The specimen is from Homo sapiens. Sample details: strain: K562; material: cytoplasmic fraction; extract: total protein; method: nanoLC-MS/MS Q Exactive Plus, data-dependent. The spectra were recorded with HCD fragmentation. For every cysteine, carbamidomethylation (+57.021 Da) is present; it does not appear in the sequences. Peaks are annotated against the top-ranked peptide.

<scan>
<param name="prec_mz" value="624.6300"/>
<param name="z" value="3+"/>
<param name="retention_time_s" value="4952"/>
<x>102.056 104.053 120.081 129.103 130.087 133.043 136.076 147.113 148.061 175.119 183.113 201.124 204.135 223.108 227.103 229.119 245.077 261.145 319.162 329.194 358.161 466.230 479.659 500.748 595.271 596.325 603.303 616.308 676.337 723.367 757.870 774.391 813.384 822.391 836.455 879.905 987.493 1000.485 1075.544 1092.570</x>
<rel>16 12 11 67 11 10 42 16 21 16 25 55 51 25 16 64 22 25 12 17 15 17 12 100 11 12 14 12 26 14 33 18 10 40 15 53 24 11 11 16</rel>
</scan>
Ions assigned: 147.11: y(1)+ +K; 204.14: y(2)+ +G; 319.16: y(3)+ +D; 466.23: y(4)+ +F; 595.27: y(5)+ +E; 723.37: y(6)+ +K; 836.46: y(7)+ +L; 1092.57: y(9)+ +QQ; 596.33: y(10)++ +V; 676.34: y(11)++ +C; 757.87: y(12)++ +Y; 822.39: y(13)++ +E; 879.91: y(14)++ +D; 229.12: b(2)+ +ID; 358.16: b(3)+ +E; 129.10: y(1)-H2O+; 130.09: y(1)-NH3+; 1075.54: y(9)-NH3+; 813.38: y(13)-H2O++; 201.12: a(2)+; 245.08: internal DE; 102.06: immonium E; 120.08: immonium F; 133.04: immonium C(cam); 136.08: immonium Y
Peptide: IDEYCVQQLKEFDGK (prob. 90%)
Molecular formula: C82H126N20O28S
Share of listed intensity explained: 65%
Bond coverage: 13 of 14
Observed mass: 1870.868 Da
Residues whose order the peaks leave open: none